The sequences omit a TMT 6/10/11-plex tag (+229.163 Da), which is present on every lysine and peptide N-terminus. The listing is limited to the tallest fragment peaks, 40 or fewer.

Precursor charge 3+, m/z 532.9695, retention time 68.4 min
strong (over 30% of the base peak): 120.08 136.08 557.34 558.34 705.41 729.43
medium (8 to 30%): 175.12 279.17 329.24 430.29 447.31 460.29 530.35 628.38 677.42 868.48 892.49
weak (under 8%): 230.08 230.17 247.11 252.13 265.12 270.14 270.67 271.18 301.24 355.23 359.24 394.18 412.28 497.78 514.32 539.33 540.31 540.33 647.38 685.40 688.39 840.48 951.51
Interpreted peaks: F immonium (120.08), Y immonium (136.08), y1 (175.12), cleaved tag (230.17), int. YT-H2O (247.11), int. TAP-H2O (252.13), int. YT (265.12), int. TAP (270.14), y2-NH3 (271.18), y5²⁺ (279.17), a1 (301.24), b1 (329.24), y3 (359.24), b2-H2O (412.28), b2 (430.29), y4 (460.29), a3 (530.35), y5-H2O (539.33), y5-NH3 (540.31), b3-H2O (540.33), y5 (557.34), b3 (558.34), y6 (628.38), a4 (677.42), b4-NH3 (688.39), b4 (705.41), y7 (729.43), a5 (840.48), b5 (868.48), y8 (892.49), b6-H2O (951.51)
Interpretation: VTQFYTAPTAIR
How sure: 0.99
PTMs: only the fixed ones; Chemical formula: C71[13C]4H118N17[15N]O20; Calculated mass: 1595.8874 Da; Precursor mass error: -0.5 ppm; Matched intensity: 94%; Bond coverage: 10 of 11; Organism: Drosophila melanogaster; Residues whose order the peaks leave open: A10-I11

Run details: The sample analysed here came from Drosophila melanogaster. Recorded for this sample: run type: fraction series; strain: w1118; material: thorax (skeletal muscle), male; mixed conditions: age 1 week and 8 weeks; fraction: 6. Proteins were cut into peptides with trypsin. The spectra come from Orbitrap Fusion, and fragmentation was by HCD.